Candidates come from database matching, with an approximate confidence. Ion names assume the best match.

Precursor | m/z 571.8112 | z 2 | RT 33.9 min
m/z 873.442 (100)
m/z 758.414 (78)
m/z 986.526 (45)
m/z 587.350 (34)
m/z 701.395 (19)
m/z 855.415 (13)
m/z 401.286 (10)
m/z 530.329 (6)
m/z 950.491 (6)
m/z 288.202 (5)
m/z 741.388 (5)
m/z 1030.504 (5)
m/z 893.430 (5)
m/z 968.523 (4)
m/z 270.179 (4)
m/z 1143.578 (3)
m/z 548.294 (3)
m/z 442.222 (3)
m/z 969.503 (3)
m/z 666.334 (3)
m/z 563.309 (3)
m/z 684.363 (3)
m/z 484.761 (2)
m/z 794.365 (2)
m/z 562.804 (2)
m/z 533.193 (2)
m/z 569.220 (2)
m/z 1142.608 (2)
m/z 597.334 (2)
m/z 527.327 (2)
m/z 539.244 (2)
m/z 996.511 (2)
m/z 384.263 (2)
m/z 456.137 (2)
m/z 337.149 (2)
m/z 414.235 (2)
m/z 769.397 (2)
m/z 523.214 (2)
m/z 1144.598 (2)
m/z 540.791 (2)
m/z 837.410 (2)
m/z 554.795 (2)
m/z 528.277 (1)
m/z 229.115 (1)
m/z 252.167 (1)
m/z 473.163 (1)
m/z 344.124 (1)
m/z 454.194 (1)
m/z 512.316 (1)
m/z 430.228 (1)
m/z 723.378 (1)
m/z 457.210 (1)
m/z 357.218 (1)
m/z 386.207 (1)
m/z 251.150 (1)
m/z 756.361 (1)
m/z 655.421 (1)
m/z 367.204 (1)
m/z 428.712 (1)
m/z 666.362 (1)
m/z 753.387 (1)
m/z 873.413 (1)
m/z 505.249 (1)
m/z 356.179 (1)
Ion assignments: y2+ +IR 288.202 | y3+ +L 401.286 | y4+ +E 530.329 | y5+ +G 587.350 | y6+ +N 701.395 | y7+ +G 758.414 | y8+ +D 873.442 | y9+ +L 986.526 | b3+ +GVL 270.179 | b9+ 855.415 | y3-NH3+ 384.263 | y4-H2O+ 512.316 | y6-NH3+ 684.363 | y7-NH3+ 741.388 | y8-NH3++ 428.712 | y9-NH3+ 969.503 | y9-H2O++ 484.761 | b3-H2O+ 252.167 | b6-NH3+ 539.244 | b9-H2O+ 837.410 | b10-H2O+ 950.491 | precursor-H2O++ 562.804 | precursor+ 1142.608 | precursor-H2O++ isotope 563.309
Assignment: GVLDGNGELIR (confidence 0.99)
Modified residues: none
Chemical formula: C48H83N15O17
Intensity explained: 82%
Backbone bonds with an ion: 8 of 10
Protein: Acetylglutamate kinase (argB, B8GYF5)
Protein positions: 229-239
Organism: Caulobacter vibrioides

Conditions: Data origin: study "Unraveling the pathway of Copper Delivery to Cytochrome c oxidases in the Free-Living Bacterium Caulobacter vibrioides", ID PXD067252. Sample origin: Caulobacter vibrioides NA1000. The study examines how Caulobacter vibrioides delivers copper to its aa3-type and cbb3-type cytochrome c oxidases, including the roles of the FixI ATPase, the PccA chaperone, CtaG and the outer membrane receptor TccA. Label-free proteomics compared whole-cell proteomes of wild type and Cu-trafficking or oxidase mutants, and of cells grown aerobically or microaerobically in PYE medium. The sample: strain: NA1000; material: whole cells. The peptides come from proteins digested with trypsin. Instrument | timsTOF Pro.